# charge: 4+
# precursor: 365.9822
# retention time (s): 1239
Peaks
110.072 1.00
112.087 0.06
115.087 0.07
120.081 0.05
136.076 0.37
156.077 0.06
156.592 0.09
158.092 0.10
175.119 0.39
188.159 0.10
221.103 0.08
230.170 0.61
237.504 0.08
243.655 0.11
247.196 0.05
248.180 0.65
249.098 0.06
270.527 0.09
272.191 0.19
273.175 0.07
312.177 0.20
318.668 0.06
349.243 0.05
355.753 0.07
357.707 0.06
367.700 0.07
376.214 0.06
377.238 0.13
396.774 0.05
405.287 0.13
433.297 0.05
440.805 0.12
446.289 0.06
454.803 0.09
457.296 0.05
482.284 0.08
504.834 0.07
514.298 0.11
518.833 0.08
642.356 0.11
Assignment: [+229.1629]-RRPVVAAGLHR
How sure: 0.99
PTMs: a TMT 6/10/11-plex tag on the N-terminus
Elemental formula: C61[13C]4H114N23[15N]O14
Precursor error: -3.7 ppm
Matched intensity: 46%
Cleavages seen: 5 of 10
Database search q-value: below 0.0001
Taxon: Equus caballus
Neutral mass: 1459.900 Da
Peak annotations: imm. H (110.07) | imm. R-NH3 (112.09) | y2++ (156.59) | y1-NH3+ (158.09) | y1+ (175.12) | intact tag (230.17) | y2+ (312.18) | b6-NH3++ (446.29) | b6++ (454.80) | y4+ (482.28) | b8++ (518.83)

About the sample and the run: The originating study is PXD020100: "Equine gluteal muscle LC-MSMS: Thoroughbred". Taxon: Equus caballus. Recorded for this sample: strain: Thoroughbred; material: gluteus medius muscle; mixed groups: 5 RER-susceptible and 5 control horses in one TMT11 multiplex. The peptides come from proteins digested with trypsin. For these measurements the instrument was Q Exactive HF.